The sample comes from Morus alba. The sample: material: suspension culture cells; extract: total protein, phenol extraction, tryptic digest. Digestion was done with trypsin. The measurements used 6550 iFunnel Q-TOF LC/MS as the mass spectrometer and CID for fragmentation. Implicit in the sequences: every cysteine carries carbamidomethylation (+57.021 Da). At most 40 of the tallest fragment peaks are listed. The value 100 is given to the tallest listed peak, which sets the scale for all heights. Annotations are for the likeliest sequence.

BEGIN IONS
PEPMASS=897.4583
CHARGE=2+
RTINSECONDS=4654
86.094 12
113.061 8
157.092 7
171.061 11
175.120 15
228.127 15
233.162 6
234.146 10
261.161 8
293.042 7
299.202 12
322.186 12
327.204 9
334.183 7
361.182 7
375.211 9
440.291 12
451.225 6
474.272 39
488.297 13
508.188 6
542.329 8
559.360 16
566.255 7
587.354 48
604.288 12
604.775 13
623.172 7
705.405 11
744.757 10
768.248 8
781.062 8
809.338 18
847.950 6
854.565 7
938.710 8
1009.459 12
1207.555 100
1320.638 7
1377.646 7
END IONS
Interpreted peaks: 175.120 is y1 +R | 322.186 is y2 +F | 451.225 is y3 +E | 566.255 is y4 +D | 809.338 is y6 +NE | 1009.459 is y8 +TV | 1207.555 is y10 +PT | 604.288 is y10(2+) | 1320.638 is y11 +I | 1377.646 is y12 +G | 261.161 is b2 +IF | 474.272 is b5 +VGG | 587.354 is b6 +I | 233.162 is a2 | 559.360 is a6 | 327.204 is int. VGGI | 86.094 is Imm-L/I
Best candidate: IFVGGIPTTVNEDEFR, high, 99%
Elemental formula: C81H124N20O26
Theoretical neutral mass: 1792.8996 Da
Intensity explained: 62%
Cleavages seen: 10 of 15
From protein: Nuclear polyadenylated RNA-binding protein 4 (L484_020568, W9SBD2)
Precursor neutral mass: 1792.902 Da
Residues whose order the peaks leave open: I1-F2, V3-G4, P7-T8, T9-V10, N11-E12